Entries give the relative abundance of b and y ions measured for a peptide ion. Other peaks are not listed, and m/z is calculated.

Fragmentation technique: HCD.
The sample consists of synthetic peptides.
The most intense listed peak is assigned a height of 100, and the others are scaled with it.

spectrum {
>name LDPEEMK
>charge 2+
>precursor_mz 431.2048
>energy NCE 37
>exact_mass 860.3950
147.113 Th / 54 y1
229.118 Th / 38 b2
278.153 Th / 68 y2
317.149 Th / 41 y5++
407.196 Th / 31 y3
536.238 Th / 50 y4
633.291 Th / 100 y5
748.318 Th / 56 y6
}

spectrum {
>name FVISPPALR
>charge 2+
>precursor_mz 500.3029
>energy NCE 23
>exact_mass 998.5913
175.119 Th / 1 y1
247.144 Th / 64 b2
277.176 Th / 22 y5++
320.692 Th / 2 y6++
360.228 Th / 14 b3
377.235 Th / 14 y7++
426.769 Th / 1 y8++
447.260 Th / 12 b4
456.293 Th / 3 y4
544.313 Th / 1 b5
553.346 Th / 47 y5
640.378 Th / 64 y6
753.462 Th / 100 y7
852.530 Th / 2 y8
}

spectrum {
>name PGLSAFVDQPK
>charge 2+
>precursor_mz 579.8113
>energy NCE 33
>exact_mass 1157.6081
147.113 Th / 41 y1
155.081 Th / 100 b2
244.166 Th / 61 y2
268.166 Th / 37 b3
355.198 Th / 39 b4
372.224 Th / 17 y3
426.235 Th / 13 b5
487.251 Th / 19 y4
573.303 Th / 10 b6
586.320 Th / 22 y5
672.372 Th / 8 b7
733.388 Th / 43 y6
787.398 Th / 9 b8
804.425 Th / 41 y7
891.457 Th / 69 y8
915.457 Th / 6 b9
1004.541 Th / 20 y9
1061.563 Th / 50 y10
}

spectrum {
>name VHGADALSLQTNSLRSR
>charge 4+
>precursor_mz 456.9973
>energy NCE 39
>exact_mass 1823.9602
175.119 Th / 23 y1
237.135 Th / 42 b2
262.151 Th / 16 y2
266.172 Th / 2 y4++
294.156 Th / 13 b3
309.688 Th / 7 y5++
365.193 Th / 9 b4
366.709 Th / 10 y6++
417.233 Th / 53 y7++
480.220 Th / 29 b5
481.262 Th / 93 y8++
531.336 Th / 2 y4
537.804 Th / 39 y9++
551.257 Th / 94 b6
581.320 Th / 100 y10++
618.368 Th / 4 y5
637.862 Th / 4 y11++
664.341 Th / 15 b7
673.381 Th / 3 y12++
732.411 Th / 4 y6
751.373 Th / 5 b8
833.459 Th / 9 y7
961.517 Th / 3 y8
}

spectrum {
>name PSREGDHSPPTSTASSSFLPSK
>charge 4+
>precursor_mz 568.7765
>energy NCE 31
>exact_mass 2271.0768
147.113 Th / 28 y1
185.092 Th / 25 b2
234.145 Th / 13 y2
331.198 Th / 100 y3
339.695 Th / 3 y6++
387.848 Th / 8 b11+++
390.175 Th / 9 b7++
426.727 Th / 3 y8++
433.691 Th / 18 b8++
444.282 Th / 22 y4
450.541 Th / 3 b13+++
482.218 Th / 10 b9++
503.231 Th / 6 b15+++
556.285 Th / 5 y11++
581.268 Th / 33 b11++
591.350 Th / 26 y5
624.784 Th / 19 b12++
642.284 Th / 12 b6
675.308 Th / 27 b13++
678.382 Th / 39 y6
703.862 Th / 3 y14++
710.826 Th / 23 b14++
747.378 Th / 3 y15++
765.414 Th / 30 y7
779.343 Th / 9 b7
841.374 Th / 6 b17++
852.446 Th / 35 y8
866.375 Th / 24 b8
914.908 Th / 5 b18++
923.483 Th / 9 y9
}

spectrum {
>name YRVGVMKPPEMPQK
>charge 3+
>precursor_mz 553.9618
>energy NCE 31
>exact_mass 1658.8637
147.113 Th / 26 y1
320.172 Th / 4 b2
365.184 Th / 10 y6++
372.224 Th / 15 y3
413.710 Th / 100 y7++
417.736 Th / 3 b7++
466.263 Th / 37 b8++
476.262 Th / 2 b4
477.758 Th / 3 y8++
503.265 Th / 8 y4
514.789 Th / 2 b9++
575.330 Th / 20 b5
579.310 Th / 9 b10++
632.307 Th / 3 y5
644.831 Th / 19 b11++
670.857 Th / 3 y12++
693.357 Th / 4 b12++
706.370 Th / 53 b6
729.360 Th / 43 y6
757.386 Th / 10 b13++
826.413 Th / 60 y7
834.465 Th / 70 b7
954.508 Th / 3 y8
}

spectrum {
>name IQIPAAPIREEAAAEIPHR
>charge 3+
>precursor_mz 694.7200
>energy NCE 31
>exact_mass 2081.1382
175.119 Th / 5 y1
242.150 Th / 46 b2
355.234 Th / 5 b3
409.231 Th / 3 y3
522.315 Th / 5 y4
523.324 Th / 2 b5
651.357 Th / 1 y5
744.900 Th / 4 y13++
780.418 Th / 3 y14++
780.923 Th / 3 b15++
793.432 Th / 1 y7
815.937 Th / 5 y15++
864.463 Th / 100 y16++
864.469 Th / 100 y8
921.005 Th / 23 y17++
985.034 Th / 1 y18++
1122.554 Th / 1 y10
}

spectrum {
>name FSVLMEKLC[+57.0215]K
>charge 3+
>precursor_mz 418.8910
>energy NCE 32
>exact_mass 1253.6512
147.113 Th / 20 y1
235.108 Th / 15 b2
307.143 Th / 44 y2
334.176 Th / 3 b3
339.186 Th / 2 y5++
404.706 Th / 26 y6++
420.228 Th / 41 y3
461.248 Th / 52 y7++
510.783 Th / 8 y8++
548.323 Th / 36 y4
554.299 Th / 13 y9++
677.365 Th / 61 y5
808.406 Th / 100 y6
921.490 Th / 68 y7
}